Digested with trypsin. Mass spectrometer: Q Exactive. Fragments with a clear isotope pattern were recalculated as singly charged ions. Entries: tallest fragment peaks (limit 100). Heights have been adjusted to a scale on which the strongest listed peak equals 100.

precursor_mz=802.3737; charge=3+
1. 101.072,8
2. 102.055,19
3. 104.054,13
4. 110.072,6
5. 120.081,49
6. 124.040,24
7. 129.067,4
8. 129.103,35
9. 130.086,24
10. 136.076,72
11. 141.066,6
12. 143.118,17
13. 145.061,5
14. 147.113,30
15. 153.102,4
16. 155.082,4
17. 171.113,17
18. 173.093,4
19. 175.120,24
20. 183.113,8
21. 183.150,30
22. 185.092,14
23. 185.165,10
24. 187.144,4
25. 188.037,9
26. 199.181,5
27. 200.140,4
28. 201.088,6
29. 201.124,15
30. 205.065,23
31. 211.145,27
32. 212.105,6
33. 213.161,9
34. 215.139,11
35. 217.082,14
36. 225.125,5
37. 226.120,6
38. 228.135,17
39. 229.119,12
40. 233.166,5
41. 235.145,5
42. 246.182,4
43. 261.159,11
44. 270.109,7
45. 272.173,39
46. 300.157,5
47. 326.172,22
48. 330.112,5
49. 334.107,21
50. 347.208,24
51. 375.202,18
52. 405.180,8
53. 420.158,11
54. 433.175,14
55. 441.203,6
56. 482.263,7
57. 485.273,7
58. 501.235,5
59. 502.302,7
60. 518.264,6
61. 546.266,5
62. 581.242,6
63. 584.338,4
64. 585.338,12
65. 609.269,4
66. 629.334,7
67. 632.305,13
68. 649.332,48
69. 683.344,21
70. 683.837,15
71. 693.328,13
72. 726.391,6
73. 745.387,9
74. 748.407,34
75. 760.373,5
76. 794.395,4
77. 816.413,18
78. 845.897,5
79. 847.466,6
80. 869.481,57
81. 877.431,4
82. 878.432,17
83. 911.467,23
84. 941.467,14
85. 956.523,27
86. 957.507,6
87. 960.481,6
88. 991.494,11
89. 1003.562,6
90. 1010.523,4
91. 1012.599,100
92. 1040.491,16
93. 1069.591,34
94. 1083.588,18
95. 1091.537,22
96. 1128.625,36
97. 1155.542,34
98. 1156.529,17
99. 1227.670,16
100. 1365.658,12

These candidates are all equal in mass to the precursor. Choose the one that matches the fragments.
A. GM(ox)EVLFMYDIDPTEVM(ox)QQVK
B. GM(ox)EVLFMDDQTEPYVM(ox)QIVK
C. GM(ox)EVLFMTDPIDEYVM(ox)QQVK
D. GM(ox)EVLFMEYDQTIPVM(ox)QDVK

(C)
Ion types: b and y; matched: 11 for A, 7 for B, 15 for C and 7 for D.

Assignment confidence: very strong, 99%
Ions assigned:
101.072,Q immonium
102.055,E immonium
104.054,M immonium
120.081,F immonium
129.103,y1-18
130.086,y1-17
136.076,Y immonium
141.066,b2-64
147.113,y1
205.065,b2
246.182,y2
270.109,b3-64
326.172,int DPI
334.107,b3
405.180,a4
433.175,b4
482.263,b5-64
485.273,y4-17
502.302,y4
518.264,a5
546.266,b5
585.338,y5-64
629.334,b6-64
632.305,y5-17
649.332,y5
683.344,y11(2+)
693.328,b6
748.407,y6
760.373,b7-64
847.466,y7-64
911.467,y7
1040.491,y8
1091.537,y9-64
1155.542,y9
1365.658,y11